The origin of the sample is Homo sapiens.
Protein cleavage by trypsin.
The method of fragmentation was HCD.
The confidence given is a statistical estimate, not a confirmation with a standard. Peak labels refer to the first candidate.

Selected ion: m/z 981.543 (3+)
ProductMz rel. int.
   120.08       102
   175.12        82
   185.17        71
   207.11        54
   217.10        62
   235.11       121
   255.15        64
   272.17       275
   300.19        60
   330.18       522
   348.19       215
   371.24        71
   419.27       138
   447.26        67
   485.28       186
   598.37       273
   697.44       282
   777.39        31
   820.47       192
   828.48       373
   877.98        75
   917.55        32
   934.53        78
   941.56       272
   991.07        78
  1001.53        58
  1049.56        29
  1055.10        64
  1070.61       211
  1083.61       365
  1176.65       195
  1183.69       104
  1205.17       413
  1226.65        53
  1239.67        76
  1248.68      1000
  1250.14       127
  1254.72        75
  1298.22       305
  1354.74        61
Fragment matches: y1+ +R at 175.12, y2+ +P at 272.17, y3+ +V at 371.24, y4+ +N at 485.28, y5+ +L at 598.37, y6+ +V at 697.44, y7+ +M at 828.48, y8+ +L at 941.56, y9+ +E at 1070.61, y10+ +L at 1183.69, y11+ +A at 1254.72, y15++ at 820.47, y16++ +D at 877.98, y17++ +L at 934.53, y18++ +L at 991.07, y19++ +Q at 1055.10, y20++ +G at 1083.61, y21++ +W at 1176.65, y22++ +G at 1205.17, y23++ +S at 1248.68, y24++ +V at 1298.22, y25++ +L at 1354.74, b2+ +FS at 235.11, b3+ +L at 348.19, b4+ +V at 447.26, b7+ +SGW at 777.39, b19++ at 1001.53, y2-NH3+ at 255.15, y23-H2O++ at 1239.67, b2-H2O+ at 217.10, b3-H2O+ at 330.18, b20-NH3++ at 1049.56, a2+ at 207.11, a4+ at 419.27, internal SLV at 300.19, F immonium at 120.08
Rank 1: FSLVSGWGQLLDRGATALELMVLNVPR (high)
Monoisotopic mass: 2941.5848 Da
Intensity explained: 96%
Protein match: Coagulation factor VII (F7, P08709)
Position in protein: 338-364
Species: Homo sapiens
Order not shown by the fragments: F1-S2, R13-T16